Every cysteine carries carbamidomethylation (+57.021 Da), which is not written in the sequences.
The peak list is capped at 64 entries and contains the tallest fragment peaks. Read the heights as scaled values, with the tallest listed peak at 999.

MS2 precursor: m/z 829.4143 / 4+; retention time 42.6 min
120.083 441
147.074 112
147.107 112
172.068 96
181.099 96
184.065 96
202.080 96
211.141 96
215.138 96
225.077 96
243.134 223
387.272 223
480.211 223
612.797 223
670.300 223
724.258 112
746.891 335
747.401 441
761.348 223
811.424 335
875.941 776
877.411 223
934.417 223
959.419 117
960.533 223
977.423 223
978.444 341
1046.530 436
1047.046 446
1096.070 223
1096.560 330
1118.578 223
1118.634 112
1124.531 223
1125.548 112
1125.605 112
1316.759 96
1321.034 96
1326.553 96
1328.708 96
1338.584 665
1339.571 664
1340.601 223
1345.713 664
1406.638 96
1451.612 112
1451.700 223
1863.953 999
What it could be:
  RQDVDFDTFVDILEEFPSARPSFSELVR | 90%
Chemical formula: C149H224N38O48 | Intensity explained: 53% | Cleavages seen: 11 of 27 | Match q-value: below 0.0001 | Precursor neutral mass: 3313.628 Da
Peak annotations: 1863.953 y16 | 875.941 y15^2 | 1338.584 b11 | 1345.713 y12 | 120.083 immonium F | 1046.530 y18^2 | 746.891 y13^2 | 811.424 y14^2 | 243.134 LE internal | 387.272 y3 | 480.211 b8-18^2 | 761.348 b6 | 977.423 b8 | 1096.070 y19^2 | 1451.700 b12 | 959.419 b8-18 | 215.138 LE-28 internal | 1328.708 y12-17

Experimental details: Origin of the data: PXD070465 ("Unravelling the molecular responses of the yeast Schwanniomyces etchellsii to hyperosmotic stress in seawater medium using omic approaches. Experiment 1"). Recorded for this sample: organism: Schwanniomyces etchellsii; strain: CECT 11406; material: yeast cells. The proteins underwent trypsin digestion. Mass spectrometer: TripleTOF 6600+.